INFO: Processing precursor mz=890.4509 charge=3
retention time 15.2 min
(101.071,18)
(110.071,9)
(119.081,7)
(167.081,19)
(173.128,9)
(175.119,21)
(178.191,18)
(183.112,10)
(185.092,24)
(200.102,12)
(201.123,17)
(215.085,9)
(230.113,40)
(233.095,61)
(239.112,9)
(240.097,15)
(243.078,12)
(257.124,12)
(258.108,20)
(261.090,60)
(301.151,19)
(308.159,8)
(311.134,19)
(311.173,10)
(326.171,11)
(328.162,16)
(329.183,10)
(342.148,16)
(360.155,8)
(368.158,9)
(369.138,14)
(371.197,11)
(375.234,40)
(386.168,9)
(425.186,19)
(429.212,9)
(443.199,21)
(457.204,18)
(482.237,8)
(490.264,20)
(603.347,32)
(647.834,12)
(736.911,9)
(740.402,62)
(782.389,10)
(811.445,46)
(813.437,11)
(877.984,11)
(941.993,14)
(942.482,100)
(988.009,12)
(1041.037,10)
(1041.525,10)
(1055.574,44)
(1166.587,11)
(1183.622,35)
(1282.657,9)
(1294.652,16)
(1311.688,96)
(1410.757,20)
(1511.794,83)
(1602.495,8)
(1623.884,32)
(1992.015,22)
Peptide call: EMVTQAQQEITVQQLMAHLDSIR
Posterior probability: 0.99
Modified residues: none | Theoretical neutral mass: 2668.3313 Da | Mass error: -0.1 ppm | Bonds covered: 15 of 22 | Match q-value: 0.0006
Peak annotations:
(101.071,18) [imm(Q)]
(110.071,9) [imm(H)]
(119.081,7) [?]
(167.081,19) [?]
(173.128,9) [int VT-CO]
(175.119,21) [y1]
(178.191,18) [?]
(183.112,10) [int VT-H2O]
(185.092,24) [?]
(200.102,12) [int QA]
(201.123,17) [int VT]
(215.085,9) [?]
(230.113,40) [int TQ]
(233.095,61) [a2]
(239.112,9) [?]
(240.097,15) [int QE-H2O]
(243.078,12) [b2-H2O]
(257.124,12) [int QQ]
(258.108,20) [int QE]
(261.090,60) [b2]
(301.151,19) [int TQA]
(308.159,8) [?]
(311.134,19) [?]
(311.173,10) [int VTQ-H2O]
(326.171,11) [?]
(328.162,16) [int QAQ]
(329.183,10) [int VTQ]
(342.148,16) [b3-H2O]
(360.155,8) [b3]
(368.158,9) [int QQE-H2O]
(369.138,14) [?]
(371.197,11) [?]
(375.234,40) [y3]
(386.168,9) [int QQE]
(425.186,19) [?]
(429.212,9) [int TQAQ]
(443.199,21) [b4-H2O]
(457.204,18) [int AQQE]
(482.237,8) [?]
(490.264,20) [y4]
(603.347,32) [y5]
(647.834,12) [y11-NH3 2+]
(736.911,9) [?]
(740.402,62) [y6]
(782.389,10) [?]
(811.445,46) [y7]
(813.437,11) [?]
(877.984,11) [?]
(941.993,14) [?]
(942.482,100) [y8]
(988.009,12) [?]
(1041.037,10) [y18 2+]
(1041.525,10) [?]
(1055.574,44) [y9]
(1166.587,11) [y10-NH3]
(1183.622,35) [y10]
(1282.657,9) [?]
(1294.652,16) [y11-NH3]
(1311.688,96) [y11]
(1410.757,20) [y12]
(1511.794,83) [y13]
(1602.495,8) [?]
(1623.884,32) [?]
(1992.015,22) [y17-H2O]

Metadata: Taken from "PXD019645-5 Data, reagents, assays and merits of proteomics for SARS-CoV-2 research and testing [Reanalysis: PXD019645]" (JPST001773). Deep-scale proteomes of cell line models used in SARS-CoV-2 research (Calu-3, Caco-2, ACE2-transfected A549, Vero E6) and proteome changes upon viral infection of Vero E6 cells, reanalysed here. Protein digestion was performed with trypsin. Note that the instrument was Orbitrap Fusion Lumos.